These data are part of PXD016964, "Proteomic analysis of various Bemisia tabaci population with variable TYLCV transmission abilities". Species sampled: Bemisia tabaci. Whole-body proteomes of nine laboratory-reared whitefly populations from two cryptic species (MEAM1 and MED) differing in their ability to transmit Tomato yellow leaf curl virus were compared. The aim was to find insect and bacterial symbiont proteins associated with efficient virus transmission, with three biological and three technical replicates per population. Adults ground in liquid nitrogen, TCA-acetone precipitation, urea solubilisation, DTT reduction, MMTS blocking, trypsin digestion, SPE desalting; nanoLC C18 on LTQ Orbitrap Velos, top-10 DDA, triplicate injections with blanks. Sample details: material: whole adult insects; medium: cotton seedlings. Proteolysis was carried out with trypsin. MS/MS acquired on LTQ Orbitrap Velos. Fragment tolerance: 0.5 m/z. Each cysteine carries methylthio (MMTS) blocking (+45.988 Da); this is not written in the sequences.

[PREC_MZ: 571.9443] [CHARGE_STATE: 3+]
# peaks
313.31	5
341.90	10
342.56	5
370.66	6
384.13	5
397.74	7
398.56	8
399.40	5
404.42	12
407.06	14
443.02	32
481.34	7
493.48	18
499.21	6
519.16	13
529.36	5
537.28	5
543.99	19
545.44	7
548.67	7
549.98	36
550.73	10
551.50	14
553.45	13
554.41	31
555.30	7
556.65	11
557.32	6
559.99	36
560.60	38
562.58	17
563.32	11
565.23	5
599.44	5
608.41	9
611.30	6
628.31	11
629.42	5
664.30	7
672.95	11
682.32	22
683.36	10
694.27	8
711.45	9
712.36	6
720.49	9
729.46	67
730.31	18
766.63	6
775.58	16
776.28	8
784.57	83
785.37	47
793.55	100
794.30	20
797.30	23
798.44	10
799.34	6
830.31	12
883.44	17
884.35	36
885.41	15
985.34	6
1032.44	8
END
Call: KQIEETTSDYDKEK, 50%; KQLEETTSDYDKEK, 50%
Annotated peaks (top candidate): y13^2 793.55 | b13^2 784.57 | y12^2 or b6 729.46 | y7 884.35 | y7^2 443.02 | y6 797.30 | y5 682.32 | y9^2 543.99 | y8^2 493.48 | y7 13C 885.41 | y4 519.16 | y3 404.42 | b7 830.31 | y11^2 672.95 | b5 628.31 | y6 13C 798.44 | y5^2 341.90 | y5 13C 683.36 | y10^2 608.41 | b9 1032.44 | b4-H2O 481.34 | b4 499.21 | y8 985.34 | b5-NH3 611.30 | b5 13C 629.42